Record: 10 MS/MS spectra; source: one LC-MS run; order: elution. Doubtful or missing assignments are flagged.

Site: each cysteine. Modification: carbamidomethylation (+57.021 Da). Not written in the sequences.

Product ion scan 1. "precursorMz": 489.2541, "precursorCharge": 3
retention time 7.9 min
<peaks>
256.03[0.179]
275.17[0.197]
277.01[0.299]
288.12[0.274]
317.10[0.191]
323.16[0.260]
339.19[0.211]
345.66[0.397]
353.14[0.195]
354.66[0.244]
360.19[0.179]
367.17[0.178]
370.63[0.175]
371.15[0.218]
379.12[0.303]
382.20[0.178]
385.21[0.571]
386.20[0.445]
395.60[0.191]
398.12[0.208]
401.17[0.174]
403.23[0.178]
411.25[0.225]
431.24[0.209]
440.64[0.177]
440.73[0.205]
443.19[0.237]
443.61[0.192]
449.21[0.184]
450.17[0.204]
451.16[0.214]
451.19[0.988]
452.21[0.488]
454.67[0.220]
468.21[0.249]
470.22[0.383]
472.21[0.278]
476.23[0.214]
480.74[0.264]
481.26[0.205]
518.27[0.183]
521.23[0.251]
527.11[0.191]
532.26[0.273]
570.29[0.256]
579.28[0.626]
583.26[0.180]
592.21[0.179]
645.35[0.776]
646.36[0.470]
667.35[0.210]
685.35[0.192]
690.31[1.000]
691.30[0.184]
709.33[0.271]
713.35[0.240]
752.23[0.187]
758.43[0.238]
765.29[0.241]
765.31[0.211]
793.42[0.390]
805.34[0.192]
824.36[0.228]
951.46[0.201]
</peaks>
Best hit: QQPDKE(-h2o)LEIQQK
Certainty: 60%
Competing matches: QQPD(-h2o)KELEIQQK (confidence 25%); other (confidence 15%)
Too few site-determining ions to place the modification firmly.
Peak identities for the first candidate:
- y2, 275.17
- b6-H2O 2+, 345.66
- b6 2+, 354.66
- y3-H2O, 385.21
- y3-NH3, 386.20
- y3, 403.23
- b4-H2O, 451.19
- b5-H2O, 579.28
- y5, 645.35
- b6-H2O, 690.31
- y6, 758.43

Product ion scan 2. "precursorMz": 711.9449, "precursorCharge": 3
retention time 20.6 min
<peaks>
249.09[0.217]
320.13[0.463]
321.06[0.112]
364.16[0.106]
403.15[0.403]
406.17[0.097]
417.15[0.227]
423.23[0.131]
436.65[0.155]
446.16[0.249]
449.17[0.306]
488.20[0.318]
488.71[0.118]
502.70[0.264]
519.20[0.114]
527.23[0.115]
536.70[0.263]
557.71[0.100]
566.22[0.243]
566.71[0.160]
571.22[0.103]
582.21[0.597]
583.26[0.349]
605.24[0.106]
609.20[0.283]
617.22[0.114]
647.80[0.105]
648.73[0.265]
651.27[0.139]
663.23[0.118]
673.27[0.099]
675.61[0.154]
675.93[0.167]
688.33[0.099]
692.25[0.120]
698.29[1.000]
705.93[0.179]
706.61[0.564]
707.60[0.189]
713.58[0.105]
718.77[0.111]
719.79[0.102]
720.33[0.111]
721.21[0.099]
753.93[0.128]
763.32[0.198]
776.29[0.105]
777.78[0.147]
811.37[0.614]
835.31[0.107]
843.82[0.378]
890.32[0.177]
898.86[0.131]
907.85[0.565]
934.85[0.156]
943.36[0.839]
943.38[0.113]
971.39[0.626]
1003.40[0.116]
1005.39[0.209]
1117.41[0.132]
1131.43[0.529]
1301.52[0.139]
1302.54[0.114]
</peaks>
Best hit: (pyro)-EHAECSHGLCCLDCTFR
Certainty: 70%
Competing matches: other (confidence 30%)
Peak identities:
- b2, 249.09
- b3, 320.13
- internal CC, 321.06
- b7 2+, 417.15
- y3, 423.23
- b8-H2O 2+, 436.65
- b4, 449.17
- y8-NH3 2+, 557.71
- y8 2+, 566.22
- b10 2+, 582.21
- y4, 583.26
- b5, 609.20
- y10 2+, 651.27
- y5, 698.29
- prec-H2O 3+, 705.93
- b12 2+, 718.77
- y11 2+, 719.79
- y12 2+, 763.32
- b13 2+, 776.29
- y6, 811.37
- b8, 890.32
- y14-H2O 2+, 898.86
- y14 2+, 907.85
- y15-NH3 2+, 934.85
- y15 2+, 943.38
- y7, 971.39
- b9, 1003.40
- y8, 1131.43
- y10, 1301.52

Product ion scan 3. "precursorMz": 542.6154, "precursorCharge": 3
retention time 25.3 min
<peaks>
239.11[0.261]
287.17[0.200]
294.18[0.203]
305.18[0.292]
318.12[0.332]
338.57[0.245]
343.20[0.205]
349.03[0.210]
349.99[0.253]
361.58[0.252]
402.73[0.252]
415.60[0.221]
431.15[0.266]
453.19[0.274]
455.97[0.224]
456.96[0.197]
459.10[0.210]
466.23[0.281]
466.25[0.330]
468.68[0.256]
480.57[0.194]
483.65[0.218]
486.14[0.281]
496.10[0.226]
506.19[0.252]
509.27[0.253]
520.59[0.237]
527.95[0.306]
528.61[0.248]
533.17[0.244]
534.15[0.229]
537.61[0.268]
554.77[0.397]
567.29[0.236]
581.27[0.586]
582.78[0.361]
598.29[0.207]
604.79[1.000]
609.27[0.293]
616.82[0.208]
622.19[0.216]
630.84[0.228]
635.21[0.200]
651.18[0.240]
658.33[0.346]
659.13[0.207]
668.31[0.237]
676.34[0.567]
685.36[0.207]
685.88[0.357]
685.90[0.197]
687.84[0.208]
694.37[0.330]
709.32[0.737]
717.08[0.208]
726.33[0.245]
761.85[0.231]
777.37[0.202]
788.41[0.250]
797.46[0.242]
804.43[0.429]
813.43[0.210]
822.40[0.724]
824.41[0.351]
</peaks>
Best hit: THQVDQLKEEISAK
Certainty: 99%
Competing matches: none
Calculated mass: 1624.8420 Da
Matched intensity: 34%
Bonds covered: 8 of 13
Termini: one end was not made by the enzyme
Peak identities:
- b2, 239.11
- y3-H2O, 287.17
- y3, 305.18
- y7 2+, 402.73
- b4, 466.25
- b5, 581.27
- b10 2+, 604.79
- y6-H2O, 658.33
- y6, 676.34
- y12-H2O 2+, 685.36
- y12 2+, 694.37
- b6, 709.32
- y7, 804.43
- b7, 822.40

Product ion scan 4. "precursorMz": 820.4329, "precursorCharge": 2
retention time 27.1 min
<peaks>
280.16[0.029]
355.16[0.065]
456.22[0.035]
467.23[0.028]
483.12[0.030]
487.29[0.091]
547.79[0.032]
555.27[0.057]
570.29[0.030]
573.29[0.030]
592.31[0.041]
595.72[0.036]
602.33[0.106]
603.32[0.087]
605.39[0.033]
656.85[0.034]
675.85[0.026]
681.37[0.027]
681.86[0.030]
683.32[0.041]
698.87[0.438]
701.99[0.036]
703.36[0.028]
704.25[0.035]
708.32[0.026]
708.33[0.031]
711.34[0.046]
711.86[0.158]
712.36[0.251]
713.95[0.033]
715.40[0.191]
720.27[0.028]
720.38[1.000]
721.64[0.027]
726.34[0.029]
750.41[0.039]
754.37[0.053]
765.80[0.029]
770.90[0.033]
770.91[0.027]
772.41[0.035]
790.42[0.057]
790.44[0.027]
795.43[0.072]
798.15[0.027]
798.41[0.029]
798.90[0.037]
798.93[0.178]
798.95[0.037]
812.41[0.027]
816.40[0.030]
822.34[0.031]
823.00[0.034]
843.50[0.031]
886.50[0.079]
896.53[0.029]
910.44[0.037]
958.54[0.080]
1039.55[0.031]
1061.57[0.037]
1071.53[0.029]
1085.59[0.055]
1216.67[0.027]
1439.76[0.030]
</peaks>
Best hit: VTPQEQAK(carb)LDAQLR
Certainty: 90%
Competing matches: none
Calculated mass: 1638.8689 Da
Matched intensity: 50%
Bonds covered: 8 of 13
Peak identities:
- b3-H2O, 280.16
- internal PQE, 355.16
- y4, 487.29
- b5, 555.27
- y5, 602.33
- b6, 683.32
- y12-NH3 2+, 711.86
- y12-NH3 2+ iso1, 712.36
- y6, 715.40
- y12 2+, 720.38
- b7, 754.37
- y13 2+, 770.90
- y7, 886.50
- y9, 1085.59
- y12, 1439.76

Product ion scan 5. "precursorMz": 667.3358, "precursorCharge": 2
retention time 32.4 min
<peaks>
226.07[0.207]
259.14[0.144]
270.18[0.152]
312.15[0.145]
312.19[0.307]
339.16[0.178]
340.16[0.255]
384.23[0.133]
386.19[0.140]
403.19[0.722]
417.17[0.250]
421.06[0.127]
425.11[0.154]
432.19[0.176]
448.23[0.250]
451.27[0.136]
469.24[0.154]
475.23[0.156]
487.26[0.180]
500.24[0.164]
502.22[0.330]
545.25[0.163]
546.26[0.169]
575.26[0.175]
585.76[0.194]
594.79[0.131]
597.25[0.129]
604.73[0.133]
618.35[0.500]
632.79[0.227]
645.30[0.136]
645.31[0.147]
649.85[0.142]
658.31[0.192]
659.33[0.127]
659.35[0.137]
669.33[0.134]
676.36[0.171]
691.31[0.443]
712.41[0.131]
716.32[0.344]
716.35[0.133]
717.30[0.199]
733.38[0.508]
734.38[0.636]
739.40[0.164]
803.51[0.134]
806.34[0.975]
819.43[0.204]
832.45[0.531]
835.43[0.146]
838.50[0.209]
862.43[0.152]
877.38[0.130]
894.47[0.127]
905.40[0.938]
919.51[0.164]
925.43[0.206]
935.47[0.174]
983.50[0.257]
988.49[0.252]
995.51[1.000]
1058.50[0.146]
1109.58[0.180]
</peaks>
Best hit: QD(-h2o)LYVDQLTTR
Certainty: 85%
Competing matches: other (confidence 15%)
Calculated mass: 1332.6674 Da
Matched intensity: 25%
Bonds covered: 5 of 10
Peak identities:
- y2-NH3, 259.14
- b3, 339.16
- b4, 502.22
- y10-NH3 2+, 594.79
- y5, 618.35
- b6, 716.32
- y6-NH3, 716.35
- y6, 733.38
- y7, 832.45
- y8, 995.51
- b9, 1058.50

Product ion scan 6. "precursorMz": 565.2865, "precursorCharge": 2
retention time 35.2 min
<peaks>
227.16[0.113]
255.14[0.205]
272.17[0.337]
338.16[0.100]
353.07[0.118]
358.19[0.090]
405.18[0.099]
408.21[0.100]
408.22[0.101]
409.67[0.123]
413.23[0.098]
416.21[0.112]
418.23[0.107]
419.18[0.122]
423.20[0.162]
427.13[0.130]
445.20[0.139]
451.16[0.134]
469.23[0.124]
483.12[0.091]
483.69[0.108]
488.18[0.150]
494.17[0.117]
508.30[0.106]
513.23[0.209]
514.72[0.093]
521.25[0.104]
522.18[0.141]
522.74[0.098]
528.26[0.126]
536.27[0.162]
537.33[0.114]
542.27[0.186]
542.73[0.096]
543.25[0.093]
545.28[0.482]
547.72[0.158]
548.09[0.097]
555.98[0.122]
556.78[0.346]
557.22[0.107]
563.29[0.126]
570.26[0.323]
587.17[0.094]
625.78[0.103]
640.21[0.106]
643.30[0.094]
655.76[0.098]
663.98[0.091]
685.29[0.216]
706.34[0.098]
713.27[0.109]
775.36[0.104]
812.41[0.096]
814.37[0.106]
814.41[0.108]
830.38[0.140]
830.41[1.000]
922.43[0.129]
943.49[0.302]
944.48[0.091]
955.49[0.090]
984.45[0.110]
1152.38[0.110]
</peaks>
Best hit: WLGLDHFNK
Certainty: 95%
Competing matches: none
Calculated mass: 1128.5716 Da
Matched intensity: 28%
Bonds covered: 4 of 8
Termini: one end was not made by the enzyme
Peak identities:
- y3, 408.22
- internal GLDH, 423.20
- y4-NH3, 528.26
- y4, 545.28
- prec-NH3 2+, 556.78
- y5-NH3, 643.30
- y7-H2O, 812.41
- y7, 830.41
- y8, 943.49

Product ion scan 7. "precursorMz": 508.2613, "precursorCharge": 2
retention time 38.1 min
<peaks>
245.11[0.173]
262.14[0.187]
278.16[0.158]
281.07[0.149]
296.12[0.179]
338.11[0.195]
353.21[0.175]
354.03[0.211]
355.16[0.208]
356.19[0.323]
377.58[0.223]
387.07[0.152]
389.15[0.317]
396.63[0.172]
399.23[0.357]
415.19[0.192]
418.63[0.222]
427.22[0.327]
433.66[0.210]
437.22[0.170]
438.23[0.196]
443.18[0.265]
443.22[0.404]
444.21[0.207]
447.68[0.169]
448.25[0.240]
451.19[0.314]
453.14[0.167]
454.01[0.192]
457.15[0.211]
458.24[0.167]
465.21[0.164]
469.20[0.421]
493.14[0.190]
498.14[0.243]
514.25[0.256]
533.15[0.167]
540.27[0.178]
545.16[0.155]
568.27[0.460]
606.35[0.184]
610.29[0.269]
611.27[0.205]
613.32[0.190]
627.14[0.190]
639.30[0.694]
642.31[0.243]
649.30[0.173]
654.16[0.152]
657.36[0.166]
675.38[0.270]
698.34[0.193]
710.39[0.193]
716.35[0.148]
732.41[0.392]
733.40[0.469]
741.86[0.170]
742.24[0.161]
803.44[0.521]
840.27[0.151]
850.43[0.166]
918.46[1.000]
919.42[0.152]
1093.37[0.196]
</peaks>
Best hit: PDAGAGVAVMK
Certainty: 99%
Competing matches: none
Calculated mass: 1014.5168 Da
Matched intensity: 30%
Bonds covered: 8 of 10
Termini: one end was not made by the enzyme
Peak identities:
- y2, 278.16
- y4, 448.25
- b6-H2O, 451.19
- b6, 469.20
- a7, 540.27
- b7, 568.27
- b8, 639.30
- y7, 675.38
- y8, 732.41
- y9, 803.44
- y10, 918.46

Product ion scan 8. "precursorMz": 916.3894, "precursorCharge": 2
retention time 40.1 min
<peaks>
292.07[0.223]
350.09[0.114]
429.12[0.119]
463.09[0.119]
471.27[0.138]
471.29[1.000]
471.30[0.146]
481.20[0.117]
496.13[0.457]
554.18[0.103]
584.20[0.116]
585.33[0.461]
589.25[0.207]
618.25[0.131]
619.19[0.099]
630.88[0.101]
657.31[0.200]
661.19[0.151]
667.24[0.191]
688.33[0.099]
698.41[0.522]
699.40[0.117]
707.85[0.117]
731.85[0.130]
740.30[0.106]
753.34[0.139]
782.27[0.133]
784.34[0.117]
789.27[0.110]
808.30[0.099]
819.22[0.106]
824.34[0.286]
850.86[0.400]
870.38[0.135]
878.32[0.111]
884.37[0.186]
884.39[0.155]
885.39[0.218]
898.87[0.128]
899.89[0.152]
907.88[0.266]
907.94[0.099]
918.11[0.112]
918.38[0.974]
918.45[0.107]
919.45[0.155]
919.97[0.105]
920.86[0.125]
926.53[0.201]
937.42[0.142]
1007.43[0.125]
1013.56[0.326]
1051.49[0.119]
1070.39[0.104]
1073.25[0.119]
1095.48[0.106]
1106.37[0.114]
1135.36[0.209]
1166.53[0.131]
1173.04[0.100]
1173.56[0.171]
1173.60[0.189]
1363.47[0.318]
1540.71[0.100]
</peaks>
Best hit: MCGM(ox)YCSDLLNPNLK
Certainty: 99%
Competing matches: none
Calculated mass: 1830.7773 Da
Matched intensity: 36%
Bonds covered: 9 of 14
Termini: one end was not made by the enzyme
Peak identities:
- b2, 292.07
- y4, 471.29
- b4, 496.13
- y5, 585.33
- y6, 698.41
- b6, 819.22
- y14 2+, 850.86
- prec-CH4SO 2+, 884.39
- prec-NH3 2+, 907.88
- y8, 926.53
- y9, 1013.56
- y10, 1173.60
- y13, 1540.71

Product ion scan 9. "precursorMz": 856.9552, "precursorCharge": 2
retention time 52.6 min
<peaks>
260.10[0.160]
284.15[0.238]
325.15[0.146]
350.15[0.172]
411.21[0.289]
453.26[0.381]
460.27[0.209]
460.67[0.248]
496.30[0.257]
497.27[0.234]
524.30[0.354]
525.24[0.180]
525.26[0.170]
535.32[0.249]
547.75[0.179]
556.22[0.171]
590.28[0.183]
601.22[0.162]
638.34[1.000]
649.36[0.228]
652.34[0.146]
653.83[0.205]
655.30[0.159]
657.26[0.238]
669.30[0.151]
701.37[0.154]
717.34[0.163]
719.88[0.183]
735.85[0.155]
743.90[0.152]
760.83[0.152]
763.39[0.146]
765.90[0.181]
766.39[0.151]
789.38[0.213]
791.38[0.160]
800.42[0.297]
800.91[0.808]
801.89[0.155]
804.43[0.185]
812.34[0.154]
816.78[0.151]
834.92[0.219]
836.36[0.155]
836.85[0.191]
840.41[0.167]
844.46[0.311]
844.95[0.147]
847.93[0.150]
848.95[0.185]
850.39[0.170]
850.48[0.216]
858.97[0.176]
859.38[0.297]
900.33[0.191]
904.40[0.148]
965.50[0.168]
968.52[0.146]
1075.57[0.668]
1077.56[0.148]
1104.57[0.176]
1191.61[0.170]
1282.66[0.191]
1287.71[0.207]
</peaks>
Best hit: LPLEANPEVTNQFLK
Certainty: 75%
Competing matches: other (confidence 25%)
Peak identities:
- b4, 453.26
- b5, 524.30
- y4, 535.32
- b6, 638.34
- y5, 649.36
- y14 2+, 800.42
- y9, 1075.57

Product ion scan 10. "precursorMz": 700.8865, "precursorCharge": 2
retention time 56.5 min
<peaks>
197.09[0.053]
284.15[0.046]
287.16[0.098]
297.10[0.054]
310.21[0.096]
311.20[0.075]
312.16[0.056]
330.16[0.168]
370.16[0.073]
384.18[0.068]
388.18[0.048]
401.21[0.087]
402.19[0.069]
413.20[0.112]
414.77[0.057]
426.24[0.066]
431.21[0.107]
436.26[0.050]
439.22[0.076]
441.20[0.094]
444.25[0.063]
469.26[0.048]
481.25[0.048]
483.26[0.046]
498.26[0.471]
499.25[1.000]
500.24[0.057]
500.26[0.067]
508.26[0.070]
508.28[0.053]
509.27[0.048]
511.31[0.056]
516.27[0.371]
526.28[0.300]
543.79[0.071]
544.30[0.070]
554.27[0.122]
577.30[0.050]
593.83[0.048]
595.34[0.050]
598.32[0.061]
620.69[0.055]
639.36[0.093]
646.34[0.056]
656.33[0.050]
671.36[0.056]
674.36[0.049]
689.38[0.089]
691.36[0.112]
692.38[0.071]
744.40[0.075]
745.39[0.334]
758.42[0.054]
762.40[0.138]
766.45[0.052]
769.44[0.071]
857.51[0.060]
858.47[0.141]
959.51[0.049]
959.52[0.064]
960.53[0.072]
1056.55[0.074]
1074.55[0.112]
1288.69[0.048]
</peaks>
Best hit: LT(-h2o)LDTIFVPNTGK
Certainty: 15%
Competing matches: LTLDT(-h2o)IFVPNTGK (confidence 10%); LTLD(-h2o)TIFVPNTGK (confidence 10%); other (confidence 65%)
Too few site-determining ions to place the modification firmly.
Peak identities for the first candidate:
- y3-H2O, 287.16
- b3, 310.21
- internal LDT, 330.16
- y4-H2O, 401.21
- y4-NH3, 402.19
- internal T(-h2o)LDT, 413.20
- y5-H2O, 498.26
- y5-NH3, 499.25
- b5-H2O, 508.28
- y5, 516.27
- b5, 526.28
- y11-H2O 2+, 593.83
- y6-NH3, 598.32
- b6, 639.36
- prec-NH3 2+, 692.38
- y7-H2O, 744.40
- y7-NH3, 745.39
- y7, 762.40
- y8-NH3, 858.47
- y9-NH3, 959.52
- y9-NH3 iso1, 960.53
- y10-NH3, 1074.55

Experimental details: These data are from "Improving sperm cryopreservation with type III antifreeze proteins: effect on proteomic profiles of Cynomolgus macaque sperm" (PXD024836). The proteins underwent trypsin digestion. Instrument | timsTOF Pro.